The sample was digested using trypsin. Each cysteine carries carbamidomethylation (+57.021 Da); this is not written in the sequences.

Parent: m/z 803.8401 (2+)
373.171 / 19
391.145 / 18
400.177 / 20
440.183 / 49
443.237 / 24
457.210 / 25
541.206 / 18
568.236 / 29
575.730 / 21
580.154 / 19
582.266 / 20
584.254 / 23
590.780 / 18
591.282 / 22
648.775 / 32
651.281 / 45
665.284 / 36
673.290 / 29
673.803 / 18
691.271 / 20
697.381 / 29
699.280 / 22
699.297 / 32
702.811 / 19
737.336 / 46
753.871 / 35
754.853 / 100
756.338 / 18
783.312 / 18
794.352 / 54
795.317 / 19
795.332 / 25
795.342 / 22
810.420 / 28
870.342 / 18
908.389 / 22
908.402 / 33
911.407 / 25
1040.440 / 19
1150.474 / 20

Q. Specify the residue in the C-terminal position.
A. R, arginine.

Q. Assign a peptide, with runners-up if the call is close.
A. FYEQMNGPVAGAS(ph)R
Estimated probability: 99%

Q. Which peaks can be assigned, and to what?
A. {"541.21": "y5", "737.34": "y7", "794.35": "y8", "908.40": "y9", "584.25": "y11^2+", "648.78": "y12^2+", "440.18": "b3", "568.24": "b4", "699.28": "b5", "870.34": "b7", "443.24": "y5-H3PO4", "810.42": "y9-H3PO4", "1150.47": "y11-NH3", "575.73": "y11-NH3^2+", "795.32": "b6-H2O", "754.85": "p-H3PO4^2+", "795.33": "p-NH3^2+"}

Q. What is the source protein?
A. Elongation factor 1-delta (EEF1D, P29692), residues 25 to 38.